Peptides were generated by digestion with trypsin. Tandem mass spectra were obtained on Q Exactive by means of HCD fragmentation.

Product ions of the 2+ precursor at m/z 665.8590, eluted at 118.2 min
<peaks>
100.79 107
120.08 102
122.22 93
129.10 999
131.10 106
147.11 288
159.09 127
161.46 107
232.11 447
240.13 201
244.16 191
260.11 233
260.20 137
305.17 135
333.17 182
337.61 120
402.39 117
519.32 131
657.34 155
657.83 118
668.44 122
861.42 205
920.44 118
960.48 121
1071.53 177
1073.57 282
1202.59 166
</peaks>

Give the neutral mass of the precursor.
With 1.00728 as the proton mass, (m/z − 1.00728) × 2 = 1329.703 Da.

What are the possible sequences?
KELVDDIEELK (0.99)

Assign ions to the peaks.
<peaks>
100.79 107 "?"
120.08 102 "?"
122.22 93 "?"
129.10 999 "y1-H2O"
131.10 106 "?"
147.11 288 "y1"
159.09 127 "?"
161.46 107 "?"
232.11 447 "?"
240.13 201 "b2-H2O"
244.16 191 "?"
260.11 233 "?"
260.20 137 "y2"
305.17 135 "?"
333.17 182 "?"
337.61 120 "?"
402.39 117 "?"
519.32 131 "?"
657.34 155 "p-NH3²⁺"
657.83 118 "?"
668.44 122 "?"
861.42 205 "y7"
920.44 118 "?"
960.48 121 "y8"
1071.53 177 "b9"
1073.57 282 "y9"
1202.59 166 "y10"
</peaks>

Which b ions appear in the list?
b9.